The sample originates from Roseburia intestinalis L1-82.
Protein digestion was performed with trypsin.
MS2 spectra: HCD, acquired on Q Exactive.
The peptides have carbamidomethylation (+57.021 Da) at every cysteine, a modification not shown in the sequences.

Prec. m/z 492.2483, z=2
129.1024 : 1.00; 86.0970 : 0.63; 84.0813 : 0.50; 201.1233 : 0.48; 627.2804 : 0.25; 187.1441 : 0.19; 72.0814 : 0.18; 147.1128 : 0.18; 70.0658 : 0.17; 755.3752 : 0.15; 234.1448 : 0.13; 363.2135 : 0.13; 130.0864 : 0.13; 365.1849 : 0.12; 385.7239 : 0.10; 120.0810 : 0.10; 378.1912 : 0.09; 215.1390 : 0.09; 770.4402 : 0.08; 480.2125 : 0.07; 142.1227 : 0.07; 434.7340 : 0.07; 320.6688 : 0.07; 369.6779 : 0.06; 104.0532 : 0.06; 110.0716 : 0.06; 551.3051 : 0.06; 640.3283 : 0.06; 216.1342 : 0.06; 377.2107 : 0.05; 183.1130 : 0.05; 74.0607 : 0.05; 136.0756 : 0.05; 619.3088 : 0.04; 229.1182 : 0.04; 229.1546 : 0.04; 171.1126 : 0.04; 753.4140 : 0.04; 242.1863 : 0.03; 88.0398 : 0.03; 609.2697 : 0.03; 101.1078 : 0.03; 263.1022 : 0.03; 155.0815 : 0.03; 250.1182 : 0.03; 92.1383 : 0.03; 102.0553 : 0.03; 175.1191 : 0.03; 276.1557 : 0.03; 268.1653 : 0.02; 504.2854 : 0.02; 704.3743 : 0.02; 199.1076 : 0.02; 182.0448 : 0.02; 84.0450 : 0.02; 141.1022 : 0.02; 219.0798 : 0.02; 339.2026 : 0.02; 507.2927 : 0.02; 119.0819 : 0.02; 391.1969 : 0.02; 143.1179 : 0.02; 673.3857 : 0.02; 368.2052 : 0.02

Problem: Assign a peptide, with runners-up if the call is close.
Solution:
1. DLKFDMSK (confident, 99%)

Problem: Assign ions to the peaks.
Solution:
imm(K-17): 84.08
imm(L/I): 86.10
a1: 88.04
imm(K): 101.11
imm(M): 104.05
imm(F): 120.08
y1-18: 129.10
y1-17: 130.09
y1: 147.11
a2: 201.12
y2-18: 216.13
int. MS: 219.08
b2: 229.12
y2: 234.14
int. LK: 242.19
int. FD: 263.10
b3-18: 339.20
y3: 365.18
y6-17^2: 369.68
y6^2: 378.19
int. KFD: 391.20
y7^2: 434.73
y4: 480.21
b4: 504.29
y5-18: 609.27
b5: 619.31
y5: 627.28
y6: 755.38

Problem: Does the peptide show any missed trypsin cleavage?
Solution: Count: 1. Location: after K3.

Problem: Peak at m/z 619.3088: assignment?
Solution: The signal at m/z 619.3088 is annotated b5: the first 5 residues (DLKFD), charge 1+.

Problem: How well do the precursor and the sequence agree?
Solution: The error is +2.7 ppm relative to the theoretical m/z of 492.2470.

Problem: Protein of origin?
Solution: Acetyl-CoA acetyltransferase (ROSINTL182_05039, C7G582), residues 337 to 344; the same sequence is also encoded elsewhere (other genes: 1).